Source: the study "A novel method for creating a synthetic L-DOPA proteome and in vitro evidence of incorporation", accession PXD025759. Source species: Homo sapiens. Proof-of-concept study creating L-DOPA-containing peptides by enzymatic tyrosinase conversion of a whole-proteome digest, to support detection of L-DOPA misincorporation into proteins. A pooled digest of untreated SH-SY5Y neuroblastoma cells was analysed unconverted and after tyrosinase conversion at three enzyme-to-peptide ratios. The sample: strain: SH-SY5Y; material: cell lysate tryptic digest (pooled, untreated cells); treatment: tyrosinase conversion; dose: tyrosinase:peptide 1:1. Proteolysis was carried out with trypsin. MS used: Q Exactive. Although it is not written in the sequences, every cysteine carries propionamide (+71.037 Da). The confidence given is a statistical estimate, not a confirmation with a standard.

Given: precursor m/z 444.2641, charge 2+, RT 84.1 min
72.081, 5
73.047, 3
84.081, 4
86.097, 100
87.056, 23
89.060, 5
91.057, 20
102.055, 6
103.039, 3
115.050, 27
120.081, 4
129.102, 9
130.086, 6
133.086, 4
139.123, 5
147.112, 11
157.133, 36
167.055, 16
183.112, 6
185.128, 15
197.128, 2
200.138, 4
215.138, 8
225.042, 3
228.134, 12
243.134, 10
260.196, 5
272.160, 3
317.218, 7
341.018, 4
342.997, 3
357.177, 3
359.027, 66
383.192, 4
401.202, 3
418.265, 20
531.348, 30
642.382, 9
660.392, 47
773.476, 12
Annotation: 147.112 -> y1 +K, 260.196 -> y2 +L, 317.218 -> y3 +G, 418.265 -> y4 +T, 531.348 -> y5 +L, 660.392 -> y6 +E, 773.476 -> y7 +L, 115.050 -> b1 +[+43.0058]-A, 228.134 -> b2 +L, 357.177 -> b3 +E, 129.102 -> y1-H2O, 130.086 -> y1-NH3, 642.382 -> y6-H2O, 87.056 -> a1, 200.138 -> a2, 197.128 -> int LT-H2O, 215.138 -> int LT, 243.134 -> int LE, 272.160 -> int LTG, 401.202 -> int ELTG, 84.081 -> immonium K-NH3, 86.097 -> immonium L/I, 102.055 -> immonium E
Match: [+43.0058]-ALELTGLK
How sure: 85%
Monoisotopic mass: 886.5124 Da | Precursor mass error: +1.4 ppm | Cleavages seen: 7 of 7 | Protein: Nucleolin (NCL, P19338) | Protein positions: 363-370 | Species: Homo sapiens